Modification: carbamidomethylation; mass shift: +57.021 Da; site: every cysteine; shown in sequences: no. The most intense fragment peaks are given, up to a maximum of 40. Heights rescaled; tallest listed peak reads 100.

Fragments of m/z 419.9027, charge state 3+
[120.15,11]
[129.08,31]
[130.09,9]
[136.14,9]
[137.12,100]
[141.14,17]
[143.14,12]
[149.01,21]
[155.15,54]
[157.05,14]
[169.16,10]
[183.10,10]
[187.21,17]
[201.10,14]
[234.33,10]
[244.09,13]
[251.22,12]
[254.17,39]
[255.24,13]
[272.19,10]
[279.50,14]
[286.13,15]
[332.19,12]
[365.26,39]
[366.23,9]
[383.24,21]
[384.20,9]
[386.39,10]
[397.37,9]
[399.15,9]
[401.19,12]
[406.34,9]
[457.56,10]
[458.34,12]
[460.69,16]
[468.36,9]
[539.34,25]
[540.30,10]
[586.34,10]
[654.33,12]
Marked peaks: y1 +K[Label:13C(6)15N(2)] (155.15); y2 +V (254.17); y3 +E (383.24); y5 +GV (539.34); y6 +D (654.33); y3-18 (365.26); b5-18 (586.34); y1-18 or b2^2+ (137.12); y5 iso1 (540.30)
Top candidate: K[Label:13C(6)15N(2)]K[Label:13C(6)15N(2)]MEADGVEVK[Label:13C(6)15N(2)]
Confidence: 0.99
Formula: C34[13C]18H92N8[15N]6O18S
Calculated mass: 1256.6861 Da
Precursor mass error: +0.2 ppm
Share of listed intensity explained: 44%
Bond coverage: 5 of 10
Source protein: Protein Red (IK, Q13123)
Protein positions: 543-553
Taxon: Homo sapiens
Order taken from the database: K1-A5, G7-V8

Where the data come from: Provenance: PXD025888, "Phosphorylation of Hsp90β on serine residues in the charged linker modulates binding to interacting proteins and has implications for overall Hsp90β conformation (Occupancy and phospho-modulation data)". The sample was taken from Homo sapiens. Hsp90β immunopurified, SDS-PAGE, trypsin/LysC digestion, SILAC heavy reference mixed 1:1; or miST digestion with TiO2 phosphopeptide enrichment. Orbitrap Fusion, nanoLC C18, PRM or DDA. MS instrument: Orbitrap Fusion. Fragments were measured at unit resolution, so match them within 0.5 m/z.